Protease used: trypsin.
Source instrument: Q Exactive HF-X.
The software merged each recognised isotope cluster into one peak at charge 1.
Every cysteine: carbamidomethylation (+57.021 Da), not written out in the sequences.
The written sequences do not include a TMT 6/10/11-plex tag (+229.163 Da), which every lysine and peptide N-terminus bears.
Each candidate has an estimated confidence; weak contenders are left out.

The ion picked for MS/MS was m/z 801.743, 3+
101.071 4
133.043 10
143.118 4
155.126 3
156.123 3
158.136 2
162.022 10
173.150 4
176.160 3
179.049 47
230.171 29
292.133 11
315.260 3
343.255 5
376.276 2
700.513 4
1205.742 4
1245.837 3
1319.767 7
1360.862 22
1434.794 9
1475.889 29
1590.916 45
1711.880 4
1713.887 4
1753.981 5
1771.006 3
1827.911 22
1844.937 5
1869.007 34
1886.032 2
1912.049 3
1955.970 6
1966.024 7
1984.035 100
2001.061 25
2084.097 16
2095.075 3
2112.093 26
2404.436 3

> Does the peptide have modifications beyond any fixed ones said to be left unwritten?
No modifications to list.

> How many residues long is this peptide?
The peptide is 14 residues long.

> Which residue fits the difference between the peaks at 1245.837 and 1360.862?
Delta = 115.025; match: aspartate (D) (residue mass 115.027).

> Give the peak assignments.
[(179.05, "y(1)"), (292.13, "y(2)"), (343.26, "b(1)"), (700.51, "b(2)"), (1245.84, "b(5)"), (1360.86, "b(6)"), (1475.89, "b(7)"), (1590.92, "b(8)"), (1753.98, "b(9)"), (1869.01, "b(10)"), (1984.04, "b(11)"), (2112.09, "b(12)"), (1966.02, "b(11)-H2O"), (2095.08, "b(12)-NH3"), (315.26, "a(1)"), (2084.10, "a(12)"), (101.07, "imm. Q"), (133.04, "imm. C(cam)"), (230.17, "intact tag")]

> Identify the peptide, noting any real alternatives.
LKGMKDDDYDDQLC (high)

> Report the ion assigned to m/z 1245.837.
The peak at m/z 1245.837 comes from b(5), that is, the first 5 residues (LKGMK), charge 1+.

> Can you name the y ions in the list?
y1 and y2.